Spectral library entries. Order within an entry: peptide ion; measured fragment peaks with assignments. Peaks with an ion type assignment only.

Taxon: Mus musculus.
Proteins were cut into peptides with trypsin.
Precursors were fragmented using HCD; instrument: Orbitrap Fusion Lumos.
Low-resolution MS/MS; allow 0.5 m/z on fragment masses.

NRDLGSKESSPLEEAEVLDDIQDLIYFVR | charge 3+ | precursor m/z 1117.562
```text
175.15 [41] (y1)
274.20 [26] (y2)
584.29 [23] (y4 or y9²⁺)
643.28 [17] (b6 or b12²⁺)
707.55 [25] (b13²⁺)
772.11 [45] (b14²⁺)
862.97 [15] (b16-H2O²⁺)
872.15 [100] (b16²⁺)
921.76 [36] (b17²⁺)
925.68 [27] (y7)
978.33 [48] (b18²⁺)
1035.71 [34] (b19²⁺)
1053.75 [30] (y8)
1074.61 [33] (b10)
1149.73 [35] (b21²⁺)
1166.76 [42] (y9)
1281.80 [32] (y10)
1396.80 [20] (y11)
1509.88 [28] (y12)
1608.92 [20] (y13)
```
Match confidence: 99%